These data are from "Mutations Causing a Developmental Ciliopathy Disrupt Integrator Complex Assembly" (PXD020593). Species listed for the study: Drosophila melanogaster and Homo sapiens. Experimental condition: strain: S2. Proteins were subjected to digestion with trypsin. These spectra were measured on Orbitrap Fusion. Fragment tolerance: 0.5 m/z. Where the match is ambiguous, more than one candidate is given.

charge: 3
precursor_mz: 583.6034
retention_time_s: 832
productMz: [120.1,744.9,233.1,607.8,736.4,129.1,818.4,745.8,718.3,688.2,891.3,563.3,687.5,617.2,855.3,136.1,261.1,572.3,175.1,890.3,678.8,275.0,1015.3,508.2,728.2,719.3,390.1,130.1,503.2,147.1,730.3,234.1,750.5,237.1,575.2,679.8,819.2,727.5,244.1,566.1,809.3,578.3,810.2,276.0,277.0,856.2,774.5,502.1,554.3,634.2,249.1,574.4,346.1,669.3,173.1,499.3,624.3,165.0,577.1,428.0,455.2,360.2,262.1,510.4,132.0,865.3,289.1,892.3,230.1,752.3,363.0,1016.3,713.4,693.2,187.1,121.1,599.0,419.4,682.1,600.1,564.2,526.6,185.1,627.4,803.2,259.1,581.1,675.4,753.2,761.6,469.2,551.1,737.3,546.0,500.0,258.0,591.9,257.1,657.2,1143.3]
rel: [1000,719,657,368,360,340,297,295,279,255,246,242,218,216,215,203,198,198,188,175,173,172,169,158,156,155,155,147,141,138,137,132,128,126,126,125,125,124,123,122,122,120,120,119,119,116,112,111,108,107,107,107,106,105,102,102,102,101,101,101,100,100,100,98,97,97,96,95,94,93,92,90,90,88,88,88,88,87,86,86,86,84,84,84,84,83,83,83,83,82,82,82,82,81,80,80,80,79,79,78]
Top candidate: LFNC(cam)AQC(cam)HTNLTNR, secure, 99%
Elemental formula: C71H113N25O23S2 | Monoisotopic mass: 1747.7883 Da | Mass error: +0.1 ppm | Explained intensity: 37% | From protein: Protein yippee (Ype, Q9XZF0) | Location: 14-27 | Observed mass: 1747.788 Da | Order not fixed by the main ion series: N3-C4
Fragment assignments:
120.1 → imm. F
175.1 → y1
233.1 → a2
261.1 → b2
289.1 → y2
390.1 → y3
428.0 → y7++
503.2 → y4
508.2 → y8++
572.3 → y9++
607.8 → y10++
617.2 → y5
718.3 → y6
719.3 → y6 isotope
744.9 → y12++
818.4 → y13++
855.3 → y7
856.2 → y7 isotope
1015.3 → y8
1016.3 → y8 isotope
1143.3 → y9